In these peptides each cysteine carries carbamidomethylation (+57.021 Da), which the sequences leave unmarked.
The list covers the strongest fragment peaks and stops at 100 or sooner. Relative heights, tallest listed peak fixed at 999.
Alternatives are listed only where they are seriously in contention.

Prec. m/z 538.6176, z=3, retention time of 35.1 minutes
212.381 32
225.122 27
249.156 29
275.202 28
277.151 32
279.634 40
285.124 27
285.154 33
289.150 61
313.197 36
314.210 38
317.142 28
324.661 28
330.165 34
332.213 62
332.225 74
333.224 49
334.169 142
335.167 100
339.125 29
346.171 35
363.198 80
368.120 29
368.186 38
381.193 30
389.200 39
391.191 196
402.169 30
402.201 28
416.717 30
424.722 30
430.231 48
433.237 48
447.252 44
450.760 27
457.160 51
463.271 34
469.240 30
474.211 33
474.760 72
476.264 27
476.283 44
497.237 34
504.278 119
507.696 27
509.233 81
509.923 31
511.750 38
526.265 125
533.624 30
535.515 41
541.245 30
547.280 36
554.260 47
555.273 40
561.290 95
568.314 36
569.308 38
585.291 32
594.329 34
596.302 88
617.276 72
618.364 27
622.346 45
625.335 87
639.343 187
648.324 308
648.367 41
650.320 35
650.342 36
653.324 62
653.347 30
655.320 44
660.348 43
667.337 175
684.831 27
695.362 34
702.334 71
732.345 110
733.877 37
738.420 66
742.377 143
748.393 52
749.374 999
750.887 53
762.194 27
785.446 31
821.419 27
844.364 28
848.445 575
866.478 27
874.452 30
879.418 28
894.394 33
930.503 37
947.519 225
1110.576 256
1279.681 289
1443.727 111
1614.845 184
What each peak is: 275.202 -> y2 +KK; 332.225 -> y3 +G; 447.252 -> y4 +D; 561.290 -> y5 +N; 648.324 -> y6 +S; 324.661 -> y6^2+; 749.374 -> y7 +T; 848.445 -> y8 +V; 424.722 -> y8^2+; 947.519 -> y9 +V; 1110.576 -> y10 +Y; 1443.727 -> y13 +YGL; 750.887 -> y14^2+ +G; 334.169 -> b3 +IGY; 391.191 -> b4 +G; 504.278 -> b5 +L; 667.337 -> b6 +Y; 430.231 -> y4-NH3; 732.345 -> y7-NH3; 930.503 -> y9-NH3; 547.280 -> y10-NH3^2+; 742.377 -> y14-NH3^2+; 748.393 -> b7-H2O; 363.198 -> a4; 476.283 -> a5; 639.343 -> a6; 249.156 -> internal LY-CO; 277.151 -> internal LY; 433.237 -> internal GLYV; 497.237 -> internal YGLY
Peptide call: IGYGLYVVTSNDGKK (prob. 99%)
Mods: none; Calculated mass: 1612.8461 Da; Matched intensity: 57%; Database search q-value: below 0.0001; Measured neutral mass: 1612.831 Da; Residues the ladder does not order: none

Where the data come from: The proteins underwent trypsin digestion.